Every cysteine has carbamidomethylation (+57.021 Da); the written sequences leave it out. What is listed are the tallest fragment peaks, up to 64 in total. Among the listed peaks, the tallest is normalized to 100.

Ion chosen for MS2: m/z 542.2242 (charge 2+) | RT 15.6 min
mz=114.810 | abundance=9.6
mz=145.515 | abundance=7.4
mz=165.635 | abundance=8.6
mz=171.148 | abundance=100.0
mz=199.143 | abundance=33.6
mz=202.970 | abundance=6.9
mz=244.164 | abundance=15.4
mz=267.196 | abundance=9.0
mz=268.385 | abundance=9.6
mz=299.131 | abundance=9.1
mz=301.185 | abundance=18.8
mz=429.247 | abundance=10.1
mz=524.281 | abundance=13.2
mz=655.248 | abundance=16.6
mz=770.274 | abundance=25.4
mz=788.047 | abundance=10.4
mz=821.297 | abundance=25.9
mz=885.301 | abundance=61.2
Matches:
* VVDDFNNNM[+15.9949]: 35%
Peak assignments:
- 655.248: y(5)
- 770.274: y(6)
- 885.301: y(7)
- 199.143: b(2)
- 171.148: a(2)

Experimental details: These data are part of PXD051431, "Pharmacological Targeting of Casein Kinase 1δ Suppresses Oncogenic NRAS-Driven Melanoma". Sample source (organism): Homo sapiens. Sample conditions: material: cells; treatment: bait: FLAG-S-USP46; extract: tandem affinity purification (anti-FLAG then S-protein). Proteins were proteolysed with trypsin. The fragmentation method was HCD, and the measurements were made on Q Exactive.